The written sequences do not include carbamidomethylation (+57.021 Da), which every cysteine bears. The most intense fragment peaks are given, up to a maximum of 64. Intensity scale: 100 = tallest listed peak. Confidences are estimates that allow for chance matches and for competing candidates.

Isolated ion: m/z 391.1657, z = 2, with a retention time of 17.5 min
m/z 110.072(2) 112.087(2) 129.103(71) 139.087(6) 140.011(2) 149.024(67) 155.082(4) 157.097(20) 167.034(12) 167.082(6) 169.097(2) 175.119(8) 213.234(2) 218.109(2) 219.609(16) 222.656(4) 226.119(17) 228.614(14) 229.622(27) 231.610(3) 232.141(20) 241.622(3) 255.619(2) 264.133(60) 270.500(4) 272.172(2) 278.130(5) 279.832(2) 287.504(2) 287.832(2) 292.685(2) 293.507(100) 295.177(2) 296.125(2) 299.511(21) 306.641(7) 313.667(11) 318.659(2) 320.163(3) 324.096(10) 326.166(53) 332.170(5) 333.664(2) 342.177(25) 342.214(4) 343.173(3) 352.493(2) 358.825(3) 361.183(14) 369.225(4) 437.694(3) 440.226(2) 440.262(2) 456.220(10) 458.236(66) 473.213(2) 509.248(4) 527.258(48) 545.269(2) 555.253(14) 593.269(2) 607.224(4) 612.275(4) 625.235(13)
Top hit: GVS(ph)PEGR, probability 99%
Modified residues: phosphorylation on S3
Formula: C28H49N10O14P
Monoisotopic mass: 780.3167 Da
Error: +0.1 ppm
Explained intensity: 50%
Bonds covered: 5 of 6
Protein match: Apical junction component 1 homolog (AJM1, C9J069)
Protein positions: 482-488
Protein's organism: Homo sapiens
Precursor neutral mass: 780.317 Da
Assignments: a2 at 129.10; y4 at 458.24; y5-H3PO4^2 at 264.13; y5-H3PO4 at 527.26; y4^2 at 229.62; precursor-H3PO4^2 at 342.18; y2 at 232.14; b2 at 157.10; b3-H3PO4 at 226.12; y3 at 361.18; y5 at 625.24; y6-H3PO4^2 at 313.67; b3 at 324.10; y1 at 175.12; b2-H2O at 139.09; y3-H2O at 343.17; y4-H2O at 440.23; immonium R-NH3 at 112.09

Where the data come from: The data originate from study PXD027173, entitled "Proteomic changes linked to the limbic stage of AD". Species of origin: Homo sapiens. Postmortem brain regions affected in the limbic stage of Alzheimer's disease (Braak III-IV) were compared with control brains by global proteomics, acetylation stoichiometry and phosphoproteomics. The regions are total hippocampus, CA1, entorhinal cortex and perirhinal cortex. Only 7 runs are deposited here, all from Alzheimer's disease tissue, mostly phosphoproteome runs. Recorded for this sample: material: brain tissue, entorhinal cortex; clinical group: Alzheimer's disease (Braak stage III-IV); extract: Fe(III)-IMAC phosphopeptide enrichment. Enzyme used for proteolysis: trypsin. MS2 spectra: HCD, acquired on Q Exactive HF.